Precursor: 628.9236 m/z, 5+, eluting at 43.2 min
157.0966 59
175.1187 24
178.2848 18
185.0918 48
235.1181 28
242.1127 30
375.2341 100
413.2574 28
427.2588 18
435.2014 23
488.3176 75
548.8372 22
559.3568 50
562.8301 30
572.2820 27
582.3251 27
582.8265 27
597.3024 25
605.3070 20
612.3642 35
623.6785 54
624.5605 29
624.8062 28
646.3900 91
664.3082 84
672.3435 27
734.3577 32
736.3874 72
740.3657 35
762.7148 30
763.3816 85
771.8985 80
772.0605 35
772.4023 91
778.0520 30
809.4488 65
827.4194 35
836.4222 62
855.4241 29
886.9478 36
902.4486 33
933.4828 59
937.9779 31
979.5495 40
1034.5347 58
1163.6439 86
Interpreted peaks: {"175.1187": "y1 +R", "375.2341": "y3 +IS", "488.3176": "y4 +I", "559.3568": "y5 +A", "646.3900": "y6 +S", "809.4488": "y7 +Y", "979.5495": "y9 +GI", "1163.6439": "y11 +PS", "582.3251": "y11 2+", "736.3874": "y15 2+", "771.8985": "y16 2+ +A", "836.4222": "y17 2+ +E", "886.9478": "y18 2+ +T", "185.0918": "b2 +SP", "242.1127": "b3 +G", "672.3435": "b7", "740.3657": "b23 3+", "778.0520": "b24 3+ +I", "763.3816": "y16-NH3 2+", "827.4194": "y17-H2O 2+", "855.4241": "b17-NH3 2+", "157.0966": "a2", "235.1181": "internal PH", "582.8265": "y11 2+ M+1", "772.4023": "y16 2+ M+1"}
Peptide call: SPGPVPHPAQGK[+114.0429]TTEAGGGHPSGIYSAIISR
Est. probability: 0.99
Modified residues: a diglycine remnant of ubiquitin on K12 | Mass error: +0.5 ppm | Bond coverage: 16 of 30 | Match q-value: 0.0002 | Protein: Calpain-3 (Capn3, Q64691) | Species: Mus musculus | Neutral mass: 3139.582 Da | Stretches of unproven order: S1-P2, P4-H7, P8-T13, G17-H20, P21-S22, I29-S30

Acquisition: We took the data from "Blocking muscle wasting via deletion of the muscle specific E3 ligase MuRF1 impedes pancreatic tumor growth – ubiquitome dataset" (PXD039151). The sample is from Mus musculus. Sample details: material: tibialis anterior muscle (pooled); extract: diGly (K-ε-GG) ubiquitin remnant peptide enrichment. The digestion used trypsin. Tandem mass spectra were obtained on Orbitrap Fusion Lumos by means of HCD fragmentation.